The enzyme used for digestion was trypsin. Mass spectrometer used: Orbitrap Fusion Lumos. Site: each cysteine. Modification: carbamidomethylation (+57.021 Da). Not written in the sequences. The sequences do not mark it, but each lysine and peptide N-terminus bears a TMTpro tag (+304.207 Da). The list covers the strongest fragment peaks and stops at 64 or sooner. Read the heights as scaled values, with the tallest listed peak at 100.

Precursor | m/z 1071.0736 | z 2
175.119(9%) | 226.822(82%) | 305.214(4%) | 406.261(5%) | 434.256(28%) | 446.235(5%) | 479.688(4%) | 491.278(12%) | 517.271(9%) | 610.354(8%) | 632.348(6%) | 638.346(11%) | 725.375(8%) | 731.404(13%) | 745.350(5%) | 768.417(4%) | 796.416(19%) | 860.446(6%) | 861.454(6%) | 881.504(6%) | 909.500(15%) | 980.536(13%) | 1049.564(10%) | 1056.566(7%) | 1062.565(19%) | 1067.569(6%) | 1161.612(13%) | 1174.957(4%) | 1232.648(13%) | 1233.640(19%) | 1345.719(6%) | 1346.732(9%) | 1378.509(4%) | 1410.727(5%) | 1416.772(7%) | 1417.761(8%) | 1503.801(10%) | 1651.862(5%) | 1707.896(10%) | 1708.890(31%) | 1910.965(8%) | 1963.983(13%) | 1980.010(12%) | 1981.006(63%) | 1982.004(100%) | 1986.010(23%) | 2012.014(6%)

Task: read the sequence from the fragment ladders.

Neutral precursor mass: 2140.133 Da, from m/z 1071.0736 at charge 2+.

The y series is read from the C-terminus and starts from water plus a proton (19.018):
y1 175.119: +156.101 = R
y(n) 446.235: +271.116 = a gap, perhaps D + R
y(n) 517.271: +71.036 = A
y(n) 731.404: +214.133 = a gap, perhaps L/I + T
y(n) 860.446: +129.042 = E
y(n) 1161.612: +301.166 = a gap, left open
y(n) 1232.648: +71.036 = A
y(n) 1345.719: +113.071 = L/I
y(n) 1416.772: +71.053 = A
y(n) 1503.801: +87.029 = S
y(n) 1707.896: +204.095 = a gap, perhaps F + G
Intact peptide (MH+) less the final y ion: 433.24 = E with the terminal +304.21

b-ion ladder, read starting at the N-terminus, from a single proton (1.007):
b1 434.256: +433.249 = E with the terminal +304.21
b2 491.278: +57.022 = G
b3 638.346: +147.068 = F
b4 725.375: +87.029 = S
b5 796.416: +71.041 = A
b6 909.500: +113.084 = L/I
b7 980.536: +71.036 = A
b8 1067.569: +87.033 = S

b 1067.569 plus y 860.446 differs from the neutral mass plus two protons by 214.13 = a gap, perhaps L/I + T

Partial sequence: EGFSALAS<gap 214.13>E<gap 214.133>A<gap 271.116>R. Any L could be I.

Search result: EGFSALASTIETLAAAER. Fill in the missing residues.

214.13 = TI (calculated 214.132)
214.133 = TL (calculated 214.132)
271.116 = AAE (calculated 271.117)
Whole peptide: calculated 2140.134 Da, measured 2140.133.

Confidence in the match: 99%
Fragment assignments: 175.119: y1 | 305.214: intact tag | 406.261: a1 | 434.256: b1 | 446.235: y4 | 491.278: b2 | 517.271: y5 | 610.354: a3 | 638.346: b3 | 725.375: b4 | 731.404: y7 | 768.417: a5 | 796.416: b5 | 860.446: y8 | 881.504: a6 | 909.500: b6 | 980.536: b7 | 1049.564: b8-H2O | 1056.566: y10-H2O | 1062.565: precursor-NH3²⁺ | 1067.569: b8 | 1161.612: y11 | 1232.648: y12 | 1345.719: y13 | 1346.732: y13 M+1 | 1416.772: y14 | 1503.801: y15 | 1707.896: y17